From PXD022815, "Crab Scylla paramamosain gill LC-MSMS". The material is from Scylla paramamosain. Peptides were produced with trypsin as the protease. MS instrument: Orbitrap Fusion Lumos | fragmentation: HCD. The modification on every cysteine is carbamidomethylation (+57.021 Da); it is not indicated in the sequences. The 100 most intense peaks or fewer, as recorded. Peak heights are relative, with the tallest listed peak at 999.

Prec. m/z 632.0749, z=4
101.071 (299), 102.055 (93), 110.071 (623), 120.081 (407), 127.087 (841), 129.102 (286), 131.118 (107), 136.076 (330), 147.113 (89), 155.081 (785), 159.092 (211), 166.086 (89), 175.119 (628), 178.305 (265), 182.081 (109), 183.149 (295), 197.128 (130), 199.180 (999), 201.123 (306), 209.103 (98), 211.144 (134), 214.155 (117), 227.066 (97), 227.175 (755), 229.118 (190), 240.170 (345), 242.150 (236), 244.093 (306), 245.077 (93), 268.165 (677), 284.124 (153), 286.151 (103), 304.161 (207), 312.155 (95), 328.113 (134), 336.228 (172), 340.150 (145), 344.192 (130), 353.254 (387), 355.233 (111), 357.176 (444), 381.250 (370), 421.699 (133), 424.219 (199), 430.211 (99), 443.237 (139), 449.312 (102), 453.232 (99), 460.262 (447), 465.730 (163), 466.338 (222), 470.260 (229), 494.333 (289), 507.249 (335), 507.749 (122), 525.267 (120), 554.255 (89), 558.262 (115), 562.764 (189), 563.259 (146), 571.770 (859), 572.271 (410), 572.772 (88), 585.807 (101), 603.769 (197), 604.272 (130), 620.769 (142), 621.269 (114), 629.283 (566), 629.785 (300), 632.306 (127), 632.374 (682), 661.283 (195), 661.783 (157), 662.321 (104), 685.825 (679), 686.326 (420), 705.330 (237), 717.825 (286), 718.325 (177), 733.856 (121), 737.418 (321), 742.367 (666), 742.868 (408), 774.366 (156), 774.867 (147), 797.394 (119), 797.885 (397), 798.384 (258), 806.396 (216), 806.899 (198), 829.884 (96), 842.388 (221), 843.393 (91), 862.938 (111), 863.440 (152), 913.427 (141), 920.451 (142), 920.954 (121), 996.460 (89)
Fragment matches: y1 +R 175.119, y2 +E 304.161, y3 +R 460.262, y6^2 +HFD 430.211, y7^2 +A 465.730, y9^2 +EM[Oxidation] 603.769, y10^2 +D 661.283, y11^2 +L 717.825, y12^2 +L 774.366, b2 +GP 155.081, b3 +I 268.165, b4 +L 381.250, b5 +L 494.333, b7 +QD 737.418, y2-H2O 286.151, y3-NH3 443.237, y4-NH3 558.262, y5-NH3 705.330, y6-NH3 842.388, y6-NH3^2 421.699, y7-NH3 913.427, y9-CH4SO^2 571.770, y10-CH4SO^2 629.283, y11-CH4SO^2 685.825, y12-CH4SO^2 742.367, y13-NH3^2 829.884, a2 127.087, a3 240.170, a4 353.254, a5 466.338, int LLQ 355.233, int LQD 357.176, int LLQD 470.260, imm. Q 101.071, imm. E 102.055, imm. H 110.071, imm. F 120.081, y9-CH4SO^2 13C 572.271, y9-CH4SO^2 13C2 572.772, y9^2 13C 604.272, y10-CH4SO^2 13C 629.785, y10^2 13C 661.783, y11-CH4SO^2 13C 686.326, y11^2 13C 718.325, y12-CH4SO^2 13C 742.868, y12^2 13C 774.867, y6-NH3 13C 843.393
Candidate: GPILLQDIQLLDEM[Oxidation]AHFDRER
Probability correct: 0.99
Chemical formula: C110H177N31O35S
Theoretical neutral mass: 2524.2744 Da
Precursor error: -1.5 ppm
Share of listed intensity explained: 59%
Backbone bonds with an ion: 14 of 20
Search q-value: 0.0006
Protein: Catalase (O3P69_008712, D0EVW7)
Protein positions: 44-64
Measured neutral mass: 2524.270 Da